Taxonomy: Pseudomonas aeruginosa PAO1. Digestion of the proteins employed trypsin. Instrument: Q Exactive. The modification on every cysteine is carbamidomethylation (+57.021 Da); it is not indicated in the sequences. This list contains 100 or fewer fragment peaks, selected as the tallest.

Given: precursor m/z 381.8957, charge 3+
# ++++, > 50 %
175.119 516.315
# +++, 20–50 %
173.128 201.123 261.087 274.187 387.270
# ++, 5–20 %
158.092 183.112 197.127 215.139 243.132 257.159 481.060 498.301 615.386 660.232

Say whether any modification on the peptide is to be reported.
Negative.

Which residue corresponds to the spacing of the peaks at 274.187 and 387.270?
A residue mass of 113.084, that of leucine or isoleucine (L/I), matches the observed gap of 113.083.

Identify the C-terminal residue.
The residue is arginine (R).

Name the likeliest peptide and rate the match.
VTVQSLEIVR [0.99]

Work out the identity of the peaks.
158.092 y1-NH3, 173.128 a2, 175.119 y1, 183.112 b2-H2O, 201.123 b2, 215.139 internal LE-CO, 243.132 internal LE, 257.159 y2-NH3, 274.187 y2, 387.270 y3, 498.301 y4-H2O, 516.315 y4

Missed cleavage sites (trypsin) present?
Zero missed sites.

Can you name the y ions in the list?
y1, y2, y3 and y4.

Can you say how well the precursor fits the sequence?
Referenced to the computed m/z of 381.8959, the error is -0.6 ppm.